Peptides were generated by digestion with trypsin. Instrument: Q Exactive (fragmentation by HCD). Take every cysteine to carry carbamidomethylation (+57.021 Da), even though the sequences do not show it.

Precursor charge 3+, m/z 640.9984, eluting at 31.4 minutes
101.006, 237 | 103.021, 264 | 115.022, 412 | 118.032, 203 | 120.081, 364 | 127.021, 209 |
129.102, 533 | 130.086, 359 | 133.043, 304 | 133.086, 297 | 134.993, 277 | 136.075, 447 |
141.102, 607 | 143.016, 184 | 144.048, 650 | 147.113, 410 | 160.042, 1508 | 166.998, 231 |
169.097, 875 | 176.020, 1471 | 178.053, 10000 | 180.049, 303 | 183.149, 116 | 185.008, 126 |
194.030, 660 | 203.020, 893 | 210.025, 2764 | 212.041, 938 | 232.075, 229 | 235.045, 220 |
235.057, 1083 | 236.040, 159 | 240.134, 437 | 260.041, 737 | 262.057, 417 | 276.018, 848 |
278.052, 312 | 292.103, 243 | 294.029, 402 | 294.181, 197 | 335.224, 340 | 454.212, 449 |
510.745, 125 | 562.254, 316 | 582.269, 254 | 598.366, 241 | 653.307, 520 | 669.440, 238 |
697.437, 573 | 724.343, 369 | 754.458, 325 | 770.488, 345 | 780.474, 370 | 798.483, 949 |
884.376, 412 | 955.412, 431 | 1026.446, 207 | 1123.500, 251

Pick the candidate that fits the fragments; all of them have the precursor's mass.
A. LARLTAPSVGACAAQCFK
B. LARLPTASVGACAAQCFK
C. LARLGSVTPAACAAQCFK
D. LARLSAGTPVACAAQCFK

Selected: C, LARLGSVTPAACAAQCFK.

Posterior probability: 0.99
Peaks accounted for:
immonium F: 120.081
y1-H2O+: 129.102
y1-NH3+: 130.086
immonium C(cam): 133.043
y1+: 147.113
y2+: 294.181
y3+: 454.212
y10++: 562.254
y4+: 582.269
b6+: 598.366
y5+: 653.307
a7+: 669.440
b7+: 697.437
y6+: 724.343
a8+: 770.488
b8-H2O+: 780.474
b8+: 798.483
y7+: 884.376
y8+: 955.412
y9+: 1026.446
y10+: 1123.500